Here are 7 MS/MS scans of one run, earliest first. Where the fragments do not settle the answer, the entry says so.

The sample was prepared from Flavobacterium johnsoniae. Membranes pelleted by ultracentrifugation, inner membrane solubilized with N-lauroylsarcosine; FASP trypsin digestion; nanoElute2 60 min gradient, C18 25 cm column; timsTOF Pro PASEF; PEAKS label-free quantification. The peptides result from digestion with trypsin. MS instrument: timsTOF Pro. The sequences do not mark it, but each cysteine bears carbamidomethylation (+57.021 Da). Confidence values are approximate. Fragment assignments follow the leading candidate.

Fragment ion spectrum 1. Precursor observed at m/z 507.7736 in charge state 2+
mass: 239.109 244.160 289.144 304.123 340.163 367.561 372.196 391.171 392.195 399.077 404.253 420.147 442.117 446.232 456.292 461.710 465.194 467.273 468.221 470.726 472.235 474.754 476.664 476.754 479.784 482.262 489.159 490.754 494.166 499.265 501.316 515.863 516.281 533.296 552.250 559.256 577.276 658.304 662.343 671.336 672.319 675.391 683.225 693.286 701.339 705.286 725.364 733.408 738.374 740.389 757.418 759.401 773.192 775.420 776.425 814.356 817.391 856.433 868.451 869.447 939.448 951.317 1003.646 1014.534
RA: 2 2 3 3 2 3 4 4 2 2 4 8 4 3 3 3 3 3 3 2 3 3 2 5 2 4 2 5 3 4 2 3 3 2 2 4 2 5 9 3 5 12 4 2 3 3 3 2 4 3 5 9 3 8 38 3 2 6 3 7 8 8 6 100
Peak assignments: 404.253 is y3 | 533.296 is y4 | 662.343 is y5 | 775.420 is y6 | 482.262 is b4 | 868.451 is b7 | 757.418 is y6-H2O | 499.265 is prec-NH3^2
Proposed peptide: [Gln->pyro-Glu]-QKIEEEKK
ID confidence: likely, 65%

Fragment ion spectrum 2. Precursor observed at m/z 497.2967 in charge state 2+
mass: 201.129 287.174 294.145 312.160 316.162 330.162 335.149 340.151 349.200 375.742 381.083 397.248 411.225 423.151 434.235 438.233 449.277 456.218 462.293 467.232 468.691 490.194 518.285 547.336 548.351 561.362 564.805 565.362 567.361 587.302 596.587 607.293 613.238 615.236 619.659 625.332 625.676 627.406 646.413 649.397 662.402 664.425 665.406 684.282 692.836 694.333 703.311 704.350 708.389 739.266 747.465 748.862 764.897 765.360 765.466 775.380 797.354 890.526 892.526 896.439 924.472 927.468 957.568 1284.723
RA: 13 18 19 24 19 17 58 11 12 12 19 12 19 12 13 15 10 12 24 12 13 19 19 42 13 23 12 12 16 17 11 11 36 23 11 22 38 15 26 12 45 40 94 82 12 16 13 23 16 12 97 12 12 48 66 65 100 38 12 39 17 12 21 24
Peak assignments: nothing assigned
Proposed peptide: unknown

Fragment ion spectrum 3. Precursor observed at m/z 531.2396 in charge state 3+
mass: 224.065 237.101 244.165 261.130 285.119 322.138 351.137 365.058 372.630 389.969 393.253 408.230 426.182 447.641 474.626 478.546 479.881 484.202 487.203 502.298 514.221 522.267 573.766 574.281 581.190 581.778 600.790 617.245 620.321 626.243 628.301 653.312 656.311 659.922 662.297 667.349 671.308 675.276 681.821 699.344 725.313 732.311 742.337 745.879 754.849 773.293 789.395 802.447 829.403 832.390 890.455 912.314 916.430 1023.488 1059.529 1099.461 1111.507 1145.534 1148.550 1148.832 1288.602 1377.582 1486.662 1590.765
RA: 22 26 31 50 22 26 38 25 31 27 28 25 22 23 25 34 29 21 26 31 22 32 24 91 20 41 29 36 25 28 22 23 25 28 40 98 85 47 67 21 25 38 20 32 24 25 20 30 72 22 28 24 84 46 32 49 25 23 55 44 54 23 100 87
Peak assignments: nothing assigned
Proposed peptide: no confident match

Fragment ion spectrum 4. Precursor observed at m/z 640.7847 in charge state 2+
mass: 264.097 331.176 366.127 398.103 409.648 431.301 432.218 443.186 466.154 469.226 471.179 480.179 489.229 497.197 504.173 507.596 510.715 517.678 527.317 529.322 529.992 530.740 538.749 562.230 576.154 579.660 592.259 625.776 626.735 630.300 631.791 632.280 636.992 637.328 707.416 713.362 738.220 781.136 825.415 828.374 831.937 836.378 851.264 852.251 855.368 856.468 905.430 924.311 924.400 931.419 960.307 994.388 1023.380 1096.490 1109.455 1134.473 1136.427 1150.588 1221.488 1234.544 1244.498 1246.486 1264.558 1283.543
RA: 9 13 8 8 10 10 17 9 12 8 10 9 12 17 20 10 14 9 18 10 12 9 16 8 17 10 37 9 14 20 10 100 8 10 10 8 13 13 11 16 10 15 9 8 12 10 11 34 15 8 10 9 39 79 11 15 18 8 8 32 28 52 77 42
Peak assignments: nothing assigned
Proposed peptide: not identified

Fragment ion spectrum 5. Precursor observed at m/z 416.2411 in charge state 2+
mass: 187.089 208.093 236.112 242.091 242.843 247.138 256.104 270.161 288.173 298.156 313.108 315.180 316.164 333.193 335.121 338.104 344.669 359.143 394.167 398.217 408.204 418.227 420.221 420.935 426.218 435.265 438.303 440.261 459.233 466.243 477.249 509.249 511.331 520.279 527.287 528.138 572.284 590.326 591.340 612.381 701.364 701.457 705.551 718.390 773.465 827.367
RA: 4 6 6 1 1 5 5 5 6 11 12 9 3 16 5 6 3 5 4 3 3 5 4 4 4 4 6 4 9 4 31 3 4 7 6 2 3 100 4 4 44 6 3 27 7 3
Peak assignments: 333.193 is y2 | 420.221 is y3 | 477.249 is y4 | 590.326 is y5 | 718.390 is y6 | 315.180 is y2-H2O | 316.164 is y2-NH3 | 459.233 is y4-H2O | 701.364 is y6-NH3
Proposed peptide: LQLGSWK
ID confidence: very likely, 95%
Monoisotopic mass: 830.4650 Da
Mass error: +3.1 ppm
Residues whose order the peaks leave open: W6-K7

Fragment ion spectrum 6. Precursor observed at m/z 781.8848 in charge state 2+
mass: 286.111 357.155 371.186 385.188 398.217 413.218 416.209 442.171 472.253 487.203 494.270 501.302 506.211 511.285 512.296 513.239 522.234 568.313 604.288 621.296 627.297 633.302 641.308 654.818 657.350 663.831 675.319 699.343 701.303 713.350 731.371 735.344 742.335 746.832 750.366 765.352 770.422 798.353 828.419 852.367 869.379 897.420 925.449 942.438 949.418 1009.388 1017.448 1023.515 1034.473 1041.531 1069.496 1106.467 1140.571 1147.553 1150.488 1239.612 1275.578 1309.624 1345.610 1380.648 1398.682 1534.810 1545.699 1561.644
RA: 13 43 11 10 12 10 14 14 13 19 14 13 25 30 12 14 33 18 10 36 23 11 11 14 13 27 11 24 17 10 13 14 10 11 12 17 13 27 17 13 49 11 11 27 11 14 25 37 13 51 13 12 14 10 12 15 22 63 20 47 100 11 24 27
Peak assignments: nothing assigned
Proposed peptide: not identified

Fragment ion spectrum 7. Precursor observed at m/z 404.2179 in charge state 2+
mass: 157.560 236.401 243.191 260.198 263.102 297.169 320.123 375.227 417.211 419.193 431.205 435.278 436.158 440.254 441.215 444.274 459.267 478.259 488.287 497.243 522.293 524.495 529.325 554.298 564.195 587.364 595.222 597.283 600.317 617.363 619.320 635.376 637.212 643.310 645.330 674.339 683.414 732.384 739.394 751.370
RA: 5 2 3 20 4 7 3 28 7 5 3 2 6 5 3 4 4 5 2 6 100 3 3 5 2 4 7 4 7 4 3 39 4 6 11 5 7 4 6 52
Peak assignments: 260.198 is y2 | 375.227 is y3 | 522.293 is y4 | 635.376 is y5 | 617.363 is y5-H2O | 732.384 is y6-H2O | 643.310 is b6-H2O | 263.102 is FD internal
Proposed peptide: GDLFDLK
ID confidence: likely, 80%